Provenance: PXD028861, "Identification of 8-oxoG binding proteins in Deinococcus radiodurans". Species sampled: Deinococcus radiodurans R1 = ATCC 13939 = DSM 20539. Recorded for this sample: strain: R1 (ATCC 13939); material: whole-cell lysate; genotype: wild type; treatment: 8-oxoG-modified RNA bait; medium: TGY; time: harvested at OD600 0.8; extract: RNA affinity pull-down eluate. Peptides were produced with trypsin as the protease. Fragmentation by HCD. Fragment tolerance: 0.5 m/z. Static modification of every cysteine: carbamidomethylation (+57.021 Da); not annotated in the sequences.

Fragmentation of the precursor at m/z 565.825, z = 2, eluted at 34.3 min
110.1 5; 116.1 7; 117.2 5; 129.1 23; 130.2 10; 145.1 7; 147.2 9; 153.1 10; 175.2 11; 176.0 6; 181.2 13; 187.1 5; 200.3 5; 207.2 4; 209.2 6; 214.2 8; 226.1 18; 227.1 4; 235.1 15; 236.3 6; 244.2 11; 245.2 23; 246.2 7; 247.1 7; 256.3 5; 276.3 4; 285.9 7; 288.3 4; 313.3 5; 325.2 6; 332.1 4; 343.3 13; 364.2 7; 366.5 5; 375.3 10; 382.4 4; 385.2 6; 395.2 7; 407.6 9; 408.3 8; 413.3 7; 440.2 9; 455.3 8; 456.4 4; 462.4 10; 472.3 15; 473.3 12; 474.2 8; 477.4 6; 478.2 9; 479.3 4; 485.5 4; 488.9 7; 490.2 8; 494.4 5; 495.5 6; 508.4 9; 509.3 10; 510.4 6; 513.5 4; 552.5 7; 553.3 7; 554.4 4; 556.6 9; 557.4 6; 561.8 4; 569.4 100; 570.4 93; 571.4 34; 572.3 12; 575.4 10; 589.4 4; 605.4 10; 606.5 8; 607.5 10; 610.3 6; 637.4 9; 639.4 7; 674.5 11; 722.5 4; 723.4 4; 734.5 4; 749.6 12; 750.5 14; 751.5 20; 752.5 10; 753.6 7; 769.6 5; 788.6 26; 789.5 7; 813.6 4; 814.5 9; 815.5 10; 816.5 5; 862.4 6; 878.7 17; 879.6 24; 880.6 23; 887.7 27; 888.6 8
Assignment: DKVNVISVEK - highly likely, 90%
Modifications: none
Formula: C49H87N13O17
Calculated monoisotopic mass: 1129.6343 Da
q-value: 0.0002
Source protein: Carboxyl-terminal protease, putative (DR_1551, Q9RU43)
Observed mass: 1129.635 Da
Fragment annotation: [(887.7, "y8+"), (788.6, "y7+"), (129.1, "y1-H2O+"), (226.1, "b2-H2O+"), (343.3, "b3+"), (244.2, "b2+"), (674.5, "y6+"), (575.4, "y5+"), (375.3, "y3+"), (462.4, "y4+"), (147.2, "y1+"), (888.6, "y8+ isotope"), (789.5, "y7+ isotope"), (276.3, "y2+")]